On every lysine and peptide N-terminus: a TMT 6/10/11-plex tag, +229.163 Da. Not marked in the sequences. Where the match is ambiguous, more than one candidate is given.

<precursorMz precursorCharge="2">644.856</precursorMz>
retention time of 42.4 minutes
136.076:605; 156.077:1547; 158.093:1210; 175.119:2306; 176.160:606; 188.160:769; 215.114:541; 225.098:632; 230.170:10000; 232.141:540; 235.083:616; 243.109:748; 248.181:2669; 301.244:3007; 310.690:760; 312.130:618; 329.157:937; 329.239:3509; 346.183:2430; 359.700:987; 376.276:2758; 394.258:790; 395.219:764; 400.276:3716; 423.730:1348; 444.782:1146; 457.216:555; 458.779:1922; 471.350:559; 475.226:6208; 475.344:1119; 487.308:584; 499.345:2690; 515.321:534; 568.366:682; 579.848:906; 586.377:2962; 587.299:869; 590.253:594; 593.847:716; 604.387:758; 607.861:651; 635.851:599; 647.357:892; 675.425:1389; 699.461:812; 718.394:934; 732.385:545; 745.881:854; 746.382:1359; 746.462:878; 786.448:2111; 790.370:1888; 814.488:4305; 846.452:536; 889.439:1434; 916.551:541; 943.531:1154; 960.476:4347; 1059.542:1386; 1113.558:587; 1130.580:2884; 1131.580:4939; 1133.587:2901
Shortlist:
#1 VAVSLDENGR | 99%
Modified residues: only the fixed ones | Calculated monoisotopic mass: 1287.6986 Da | Intensity explained: 54% | Backbone bonds with an ion: 9 of 9 | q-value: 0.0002 | Organism: Drosophila melanogaster | Order not fixed by the main ion series: none
Peak identities:
136.076:605 ?; 156.077:1547 ?; 158.093:1210 y(1)-NH3; 175.119:2306 y(1); 176.160:606 ?; 188.160:769 ?; 215.114:541 y(2)-NH3; 225.098:632 ?; 230.170:10000 whole tag; 232.141:540 y(2); 235.083:616 ?; 243.109:748 ?; 248.181:2669 ?; 301.244:3007 a(1); 310.690:760 ?; 312.130:618 ?; 329.157:937 y(3)-NH3; 329.239:3509 b(1); 346.183:2430 y(3); 359.700:987 ?; 376.276:2758 ?; 394.258:790 ?; 395.219:764 ?; 400.276:3716 b(2); 423.730:1348 ?; 444.782:1146 ?; 457.216:555 y(4)-H2O; 458.779:1922 ?; 471.350:559 a(3); 475.226:6208 y(4); 475.344:1119 ?; 487.308:584 ?; 499.345:2690 b(3); 515.321:534 ?; 568.366:682 b(4)-H2O; 579.848:906 ?; 586.377:2962 b(4); 587.299:869 ?; 590.253:594 y(5); 593.847:716 ?; 604.387:758 ?; 607.861:651 ?; 635.851:599 precursor-H2O++; 647.357:892 ?; 675.425:1389 ?; 699.461:812 b(5); 718.394:934 ?; 732.385:545 ?; 745.881:854 ?; 746.382:1359 ?; 746.462:878 ?; 786.448:2111 ?; 790.370:1888 y(7); 814.488:4305 b(6); 846.452:536 ?; 889.439:1434 y(8); 916.551:541 ?; 943.531:1154 b(7); 960.476:4347 y(9); 1059.542:1386 ?; 1113.558:587 ?; 1130.580:2884 ?; 1131.580:4939 ?; 1133.587:2901 ?

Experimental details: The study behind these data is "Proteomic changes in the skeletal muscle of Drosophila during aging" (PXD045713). Taxonomy: Drosophila melanogaster. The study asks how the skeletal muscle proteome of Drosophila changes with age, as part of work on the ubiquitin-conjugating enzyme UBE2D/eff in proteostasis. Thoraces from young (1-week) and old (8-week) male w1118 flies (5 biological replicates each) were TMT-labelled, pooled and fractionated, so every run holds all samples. Sample conditions: run type: fraction series; strain: w1118; material: thorax (skeletal muscle), male; mixed conditions: age 1 week and 8 weeks; fraction: 13. Proteolysis was carried out with trypsin. Data were collected with HCD fragmentation on Orbitrap Fusion.